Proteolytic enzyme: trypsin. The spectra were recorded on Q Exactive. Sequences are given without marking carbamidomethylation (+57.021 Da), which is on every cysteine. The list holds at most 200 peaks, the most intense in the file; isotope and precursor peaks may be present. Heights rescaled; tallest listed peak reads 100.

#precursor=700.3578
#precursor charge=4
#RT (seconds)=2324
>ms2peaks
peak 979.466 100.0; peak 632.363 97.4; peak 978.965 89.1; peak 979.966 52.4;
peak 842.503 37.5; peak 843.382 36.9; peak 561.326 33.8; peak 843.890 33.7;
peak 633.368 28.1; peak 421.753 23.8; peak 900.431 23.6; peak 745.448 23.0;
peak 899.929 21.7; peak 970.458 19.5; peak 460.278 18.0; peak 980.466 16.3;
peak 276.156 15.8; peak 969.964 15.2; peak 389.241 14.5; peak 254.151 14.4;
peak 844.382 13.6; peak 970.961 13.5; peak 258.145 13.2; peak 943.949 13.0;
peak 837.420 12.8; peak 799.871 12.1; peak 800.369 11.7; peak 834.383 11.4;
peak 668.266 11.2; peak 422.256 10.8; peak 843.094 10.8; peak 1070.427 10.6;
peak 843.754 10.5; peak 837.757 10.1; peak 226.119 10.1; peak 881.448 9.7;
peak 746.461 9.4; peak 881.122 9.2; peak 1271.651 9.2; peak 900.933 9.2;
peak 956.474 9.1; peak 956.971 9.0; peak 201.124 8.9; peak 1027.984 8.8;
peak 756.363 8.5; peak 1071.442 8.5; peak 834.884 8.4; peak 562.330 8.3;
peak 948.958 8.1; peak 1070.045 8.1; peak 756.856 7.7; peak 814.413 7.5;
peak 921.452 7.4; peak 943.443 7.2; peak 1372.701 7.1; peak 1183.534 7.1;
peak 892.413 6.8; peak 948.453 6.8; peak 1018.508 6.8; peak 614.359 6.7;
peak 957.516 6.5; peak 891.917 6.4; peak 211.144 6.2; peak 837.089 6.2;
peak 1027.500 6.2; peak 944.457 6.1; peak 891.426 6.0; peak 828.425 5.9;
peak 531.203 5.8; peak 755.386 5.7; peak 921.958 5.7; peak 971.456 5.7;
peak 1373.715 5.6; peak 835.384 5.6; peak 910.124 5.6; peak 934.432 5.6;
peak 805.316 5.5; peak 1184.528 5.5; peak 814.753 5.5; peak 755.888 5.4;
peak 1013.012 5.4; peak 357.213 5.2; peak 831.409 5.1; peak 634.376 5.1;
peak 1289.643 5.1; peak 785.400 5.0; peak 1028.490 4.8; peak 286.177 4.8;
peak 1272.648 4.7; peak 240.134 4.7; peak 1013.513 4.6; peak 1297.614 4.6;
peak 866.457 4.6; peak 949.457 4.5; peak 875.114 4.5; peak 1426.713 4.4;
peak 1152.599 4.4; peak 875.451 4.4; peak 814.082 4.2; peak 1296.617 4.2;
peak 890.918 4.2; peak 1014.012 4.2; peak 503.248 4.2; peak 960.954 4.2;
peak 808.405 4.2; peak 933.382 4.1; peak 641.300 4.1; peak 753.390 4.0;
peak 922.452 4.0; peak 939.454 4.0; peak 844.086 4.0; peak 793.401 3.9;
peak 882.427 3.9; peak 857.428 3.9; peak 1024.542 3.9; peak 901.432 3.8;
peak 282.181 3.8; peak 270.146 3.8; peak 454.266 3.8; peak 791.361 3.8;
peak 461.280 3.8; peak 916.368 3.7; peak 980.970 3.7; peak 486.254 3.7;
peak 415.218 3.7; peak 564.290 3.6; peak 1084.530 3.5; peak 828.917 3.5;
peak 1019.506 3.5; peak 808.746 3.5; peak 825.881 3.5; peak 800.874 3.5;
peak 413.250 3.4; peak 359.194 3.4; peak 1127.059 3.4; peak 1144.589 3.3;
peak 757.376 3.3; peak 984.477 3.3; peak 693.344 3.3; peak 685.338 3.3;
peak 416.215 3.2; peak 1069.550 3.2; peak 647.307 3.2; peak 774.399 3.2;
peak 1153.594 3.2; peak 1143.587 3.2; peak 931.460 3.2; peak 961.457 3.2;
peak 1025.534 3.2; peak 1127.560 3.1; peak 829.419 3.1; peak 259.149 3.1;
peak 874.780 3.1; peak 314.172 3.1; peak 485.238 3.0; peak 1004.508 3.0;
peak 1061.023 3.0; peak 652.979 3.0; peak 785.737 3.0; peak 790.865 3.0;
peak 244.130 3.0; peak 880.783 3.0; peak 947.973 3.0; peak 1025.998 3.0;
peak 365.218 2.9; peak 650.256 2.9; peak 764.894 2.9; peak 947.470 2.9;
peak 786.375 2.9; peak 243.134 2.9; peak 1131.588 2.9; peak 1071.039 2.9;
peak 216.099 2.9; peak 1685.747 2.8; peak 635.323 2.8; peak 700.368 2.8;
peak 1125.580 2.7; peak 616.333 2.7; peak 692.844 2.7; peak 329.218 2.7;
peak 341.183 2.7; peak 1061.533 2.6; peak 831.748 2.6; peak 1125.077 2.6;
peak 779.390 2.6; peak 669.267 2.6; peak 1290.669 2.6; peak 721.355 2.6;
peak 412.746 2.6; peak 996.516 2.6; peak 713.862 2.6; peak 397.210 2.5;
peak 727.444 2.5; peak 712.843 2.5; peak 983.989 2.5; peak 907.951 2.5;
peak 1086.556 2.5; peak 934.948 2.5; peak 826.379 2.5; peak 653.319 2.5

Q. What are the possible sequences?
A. ASLSSSQLLHQHHTGAGEDPLATALEK (near certain, 99%)

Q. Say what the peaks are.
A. 276.156 y2 +EK, 389.241 y3 +L, 460.278 y4 +A, 561.326 y5 +T, 632.363 y6 +A, 745.448 y7 +L, 842.503 y8 +P, 421.753 y8^2, 957.516 y9 +D, 1086.556 y10 +E, 1143.587 y11 +G, 1271.651 y13 +GA, 1372.701 y14 +T, 755.386 y15^2 +H, 956.474 y18^2 +HQH, 1013.012 y19^2 +L, 1069.550 y20^2 +L, 814.082 y23^3 +SSQ, 843.094 y24^3 +S, 880.783 y25^3 +L, 359.194 b4, 774.399 b8, 1024.542 b10 +LH, 1152.599 b11 +Q, 1426.713 b13 +HH, 713.862 b13^2, 828.425 b16^2 +TGA, 921.452 b18^2 +GE, 978.965 b19^2 +D, 652.979 b19^3, 1027.500 b20^2 +P, 685.338 b20^3, 258.145 y2-H2O, 614.359 y6-H2O, 727.444 y7-H2O, 412.746 y8-H2O^2, 947.470 y18-H2O^2, 1004.508 y19-NH3^2, 1125.077 y21-NH3^2, 254.151 b3-H2O, 341.183 b4-H2O, 757.376 b8-NH3, 969.964 b19-H2O^2, 201.124 SL internal, 211.144 PL internal, 216.099 SQ internal, 226.119 ATA-H2O internal, 243.134 LE internal, 244.130 ATA internal, 282.181 PLA internal, 286.177 LAT internal, 314.172 ALE internal, 357.213 LATA internal, 397.210 DPLA internal, 415.218 TALE internal, 416.215 SSQL internal, 454.266 PLATA internal, 259.149 y2-H2O iso1, 422.256 y8^2 iso1, 461.280 y4 iso1, 562.330 y5 iso1, 633.368 y6 iso1, 634.376 y6 iso2, 653.319 b19^3 iso1, 755.888 y15^2 iso1, 814.413 y23^3 iso1, 814.753 y23^3 iso2, 921.958 b18^2 iso1, 922.452 b18^2 iso2, 947.973 y18-H2O^2 iso1, 956.971 y18^2 iso1, 970.458 b19-H2O^2 iso1, 970.961 b19-H2O^2 iso2, 971.456 b19-H2O^2 iso3, 979.466 b19^2 iso1, 979.966 b19^2 iso2, 980.466 b19^2 iso3, 1013.513 y19^2 iso1, 1014.012 y19^2 iso2, 1070.045 y20^2 iso1, 1125.580 y21-NH3^2 iso1, 1144.589 y11 iso1, 1153.594 b11 iso1, 1272.648 y13 iso1, 1373.715 y14 iso1

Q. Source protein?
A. BAR domain-containing protein (FUG_LOCUS511941, A0A679NUG2, Gibberella zeae), residues 138 to 164.

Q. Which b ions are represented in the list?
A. b4, b8, b10, b11, b13, b16, b18, b19 and b20.

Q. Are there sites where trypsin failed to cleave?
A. Missed cleavages: none.